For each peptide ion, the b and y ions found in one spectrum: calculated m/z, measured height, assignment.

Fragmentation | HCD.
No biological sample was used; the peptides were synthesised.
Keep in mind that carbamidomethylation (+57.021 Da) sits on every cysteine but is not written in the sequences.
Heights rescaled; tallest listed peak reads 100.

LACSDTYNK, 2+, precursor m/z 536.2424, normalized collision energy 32
147.113 9 y1
185.128 46 b2
261.156 27 y2
345.159 12 b3
424.219 18 y3
444.182 36 y7++
479.700 4 y8++
525.267 26 y4
640.294 22 y5
727.326 61 y6
887.356 100 y7
958.393 55 y8

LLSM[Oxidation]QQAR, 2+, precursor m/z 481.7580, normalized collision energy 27
175.119 6 y1
227.175 31 b2
246.156 6 y2
314.207 4 b3
325.158 4 y5++
368.674 34 y6++
374.215 7 y3
425.216 21 y7++
502.273 17 y4
649.309 10 y5
736.341 100 y6
849.425 10 y7

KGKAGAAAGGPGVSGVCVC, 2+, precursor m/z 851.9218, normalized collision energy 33
179.048 100 y1
186.124 16 b2
278.117 65 y2
314.219 11 b3
433.746 2 b11++
438.148 63 y3
442.277 4 b5
462.257 13 b12++
511.791 20 b13++
513.314 15 b6
537.216 2 y4
555.307 12 b14++
583.817 36 b15++
584.352 26 b7
633.352 35 b16++
655.389 28 b8
681.269 9 y6
712.410 16 b9
713.367 32 b17++
762.901 15 b18++
769.432 27 b10
866.484 3 b11
923.506 12 b12
934.412 11 y9
991.434 3 y10
1022.574 35 b13
1048.455 1 y11
1109.606 13 b14
1166.628 12 b15
1265.696 26 b16
1425.727 3 b17

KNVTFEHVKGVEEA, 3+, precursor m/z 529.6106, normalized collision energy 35
219.098 30 y2
243.145 35 b2
342.214 43 b3
348.140 9 y3
428.719 100 b7++
434.730 26 y8++
443.261 22 b4
478.253 35 b8++
542.301 35 b9++
570.812 52 b10++
572.785 9 y10++
590.330 26 b5
620.346 43 b11++
623.309 17 y11++
632.325 35 y6
672.843 9 y12++
684.867 61 b12++
719.372 35 b6
729.865 13 y13++
731.393 26 y7
749.388 22 b13++
856.431 30 b7
868.452 13 y8
955.500 35 b8
1083.595 4 b9

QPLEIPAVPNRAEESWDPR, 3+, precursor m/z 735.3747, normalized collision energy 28
175.119 2 y1
272.172 100 y2
581.329 2 b5
678.818 5 y11++
728.352 1 y12++
763.871 2 y13++
812.397 50 y14++
868.939 6 y15++
933.461 3 y16++
966.976 3 b17++
990.003 3 y17++

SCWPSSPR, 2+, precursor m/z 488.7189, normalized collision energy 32
175.119 4 y1
248.070 45 b2
272.148 4 y5++
272.172 2 y2
359.204 3 y3
365.188 2 y6++
434.149 2 b3
446.236 7 y4
543.289 100 y5
729.368 35 y6